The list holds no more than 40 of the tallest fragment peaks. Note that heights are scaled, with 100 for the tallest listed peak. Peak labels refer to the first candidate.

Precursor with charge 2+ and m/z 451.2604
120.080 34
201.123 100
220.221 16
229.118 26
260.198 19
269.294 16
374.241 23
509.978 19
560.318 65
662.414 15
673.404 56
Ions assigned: 260.198 -> y2 +IK | 374.241 -> y3 +N | 560.318 -> y4 +W | 673.404 -> y5 +I | 229.118 -> b2 +DL | 201.123 -> a2
Candidates: {"DLIWNIK": "almost certain, 98%"}
Mods: none
Monoisotopic mass: 900.5069 Da
Bond coverage: 4 of 6
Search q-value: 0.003
Protein match: Poly [ADP-ribose] polymerase 1 (PARP1, P09874)
Taxon: Homo sapiens
Termini: one end was not made by the enzyme
Order taken from the database: D1-L2, I6-K7

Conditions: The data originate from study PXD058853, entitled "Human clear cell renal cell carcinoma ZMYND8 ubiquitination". Source species: Homo sapiens. Recorded for this sample: strain: HEK293T; material: cell lysate immunoprecipitate; genotype: overexpression of tagged ZMYND8, ubiquitin and SPOP. The protein sample was treated with trypsin for digestion. Note that the instrument was LTQ Orbitrap Elite. Where isotope peaks gave a fragment's charge, it was converted to its singly charged m/z.